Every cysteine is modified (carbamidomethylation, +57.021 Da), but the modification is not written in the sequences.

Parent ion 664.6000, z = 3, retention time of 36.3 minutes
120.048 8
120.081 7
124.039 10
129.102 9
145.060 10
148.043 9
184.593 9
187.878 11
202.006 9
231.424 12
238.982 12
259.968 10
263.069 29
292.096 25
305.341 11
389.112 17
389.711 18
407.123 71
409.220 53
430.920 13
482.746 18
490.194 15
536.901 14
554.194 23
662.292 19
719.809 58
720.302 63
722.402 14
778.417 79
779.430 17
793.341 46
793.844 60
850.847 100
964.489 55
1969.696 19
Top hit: SGM(ox)DFDDEDGEGPSKFSR 90%
Modified residues: oxidation on M3; Calculated monoisotopic mass: 1990.7851 Da; From protein: Aryl hydrocarbon receptor nuclear translocator 2 (ARNT2, Q9HBZ2); Position in protein: 48-65; Protein's organism: Homo sapiens; Neutral mass: 1990.778 Da; Order taken from the database: S1-G2, D7-D9, G10-E11, G12-K15, F16-R18
Peak labels: y3 409.22, y7 778.42, y7^2 389.71, y9 964.49, y9^2 482.75, y12^2 662.29, y13^2 719.81, y14^2 793.34, y15^2 850.85, b2 145.06, b3 292.10, b4 407.12, b5 554.19, b4-H2O 389.11, b5-CH4SO 490.19, M(ox)D internal 263.07, imm(F) 120.08, y14^2+i 793.84

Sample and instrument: This sample is of Homo sapiens origin. Proteins were digested with trypsin. Precursor fragmentation: HCD.